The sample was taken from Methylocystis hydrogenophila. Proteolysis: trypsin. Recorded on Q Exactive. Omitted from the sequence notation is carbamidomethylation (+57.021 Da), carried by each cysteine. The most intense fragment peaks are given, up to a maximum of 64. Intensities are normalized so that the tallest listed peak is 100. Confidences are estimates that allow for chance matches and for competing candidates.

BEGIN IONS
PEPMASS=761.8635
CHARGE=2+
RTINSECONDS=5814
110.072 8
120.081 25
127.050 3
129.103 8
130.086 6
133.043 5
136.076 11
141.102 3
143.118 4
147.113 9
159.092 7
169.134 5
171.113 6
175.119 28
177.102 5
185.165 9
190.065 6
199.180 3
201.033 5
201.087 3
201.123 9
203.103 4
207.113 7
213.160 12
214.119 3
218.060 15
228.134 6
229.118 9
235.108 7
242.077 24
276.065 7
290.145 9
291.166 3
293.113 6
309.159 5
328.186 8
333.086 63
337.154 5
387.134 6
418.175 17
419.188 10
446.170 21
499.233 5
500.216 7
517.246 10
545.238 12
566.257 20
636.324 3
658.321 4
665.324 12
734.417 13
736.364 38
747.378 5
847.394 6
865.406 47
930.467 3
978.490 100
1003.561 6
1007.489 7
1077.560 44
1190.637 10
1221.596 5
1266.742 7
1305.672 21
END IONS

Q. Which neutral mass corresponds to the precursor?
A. The m/z less the proton mass (1.00728), all multiplied by 2, is 1521.712 Da.

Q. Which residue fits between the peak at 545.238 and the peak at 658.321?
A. Taking the difference yields 113.083, in agreement with leucine or isoleucine (L/I), residue mass 113.084.

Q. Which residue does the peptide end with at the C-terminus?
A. Arginine [R].

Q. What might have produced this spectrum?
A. GCDLVLEAVFEDR (prob. 99%)

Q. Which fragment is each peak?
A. 120.081 (imm(F)), 133.043 (imm(C(cam))), 143.118 (internal AV-CO), 171.113 (internal AV), 175.119 (y1+), 185.165 (internal LV-CO), 190.065 (a2+), 201.087 (internal EA), 201.123 (internal DL-CO), 213.160 (internal LV), 218.060 (b2+), 229.118 (internal DL), 276.065 (internal CD), 290.145 (y2+), 328.186 (internal DLV), 333.086 (b3+), 418.175 (a4+), 419.188 (y3+), 446.170 (b4+), 517.246 (a5+), 545.238 (b5+), 566.257 (y4+), 658.321 (b6+), 665.324 (y5+), 736.364 (y6+), 847.394 (y7-H2O+), 865.406 (y7+), 978.490 (y8+), 1077.560 (y9+), 1190.637 (y10+), 1305.672 (y11+)

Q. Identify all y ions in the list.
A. y1, y2, y3, y4, y5, y6, y7, y8, y9, y10 and y11.